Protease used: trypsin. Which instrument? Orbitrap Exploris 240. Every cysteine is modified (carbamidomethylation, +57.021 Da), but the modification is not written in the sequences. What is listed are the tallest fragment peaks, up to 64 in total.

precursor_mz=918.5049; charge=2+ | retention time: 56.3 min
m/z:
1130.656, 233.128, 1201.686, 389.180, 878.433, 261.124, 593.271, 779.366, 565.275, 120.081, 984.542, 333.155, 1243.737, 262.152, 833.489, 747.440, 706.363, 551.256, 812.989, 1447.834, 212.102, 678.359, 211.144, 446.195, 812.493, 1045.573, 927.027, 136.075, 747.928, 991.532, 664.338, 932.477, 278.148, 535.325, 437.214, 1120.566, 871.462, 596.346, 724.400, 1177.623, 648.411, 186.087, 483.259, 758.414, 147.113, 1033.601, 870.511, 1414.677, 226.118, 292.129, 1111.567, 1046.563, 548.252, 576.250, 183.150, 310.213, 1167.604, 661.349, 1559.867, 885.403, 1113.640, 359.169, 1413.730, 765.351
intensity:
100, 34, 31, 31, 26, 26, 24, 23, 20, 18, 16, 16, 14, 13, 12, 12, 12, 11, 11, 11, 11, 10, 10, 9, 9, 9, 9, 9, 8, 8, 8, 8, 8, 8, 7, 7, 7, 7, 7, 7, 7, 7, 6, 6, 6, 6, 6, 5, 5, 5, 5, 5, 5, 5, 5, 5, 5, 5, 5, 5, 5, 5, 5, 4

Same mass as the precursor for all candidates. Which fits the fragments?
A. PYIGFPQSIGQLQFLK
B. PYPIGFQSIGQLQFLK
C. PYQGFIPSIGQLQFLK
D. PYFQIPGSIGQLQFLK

C; PYQGFIPSIGQLQFLK. Number of matched b and y ions: 6 for A, 6 for B, 12 for C and 6 for D.

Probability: 99%
Fragment assignments: [(120.081, "imm. F"), (136.075, "imm. Y"), (147.113, "y1"), (183.150, "int. IP-CO"), (186.087, "int. QG"), (211.144, "int. IP"), (233.128, "a2"), (261.124, "b2"), (292.129, "int. YQ"), (333.155, "int. QGF"), (389.180, "b3"), (483.259, "int. PSIGQ"), (535.325, "y4"), (565.275, "a5"), (576.250, "b5-NH3"), (593.271, "b5"), (648.411, "y5"), (678.359, "a6"), (706.363, "b6"), (833.489, "y7"), (1033.601, "y9"), (1113.640, "y10-NH3"), (1130.656, "y10"), (1243.737, "y11"), (1447.834, "y13")]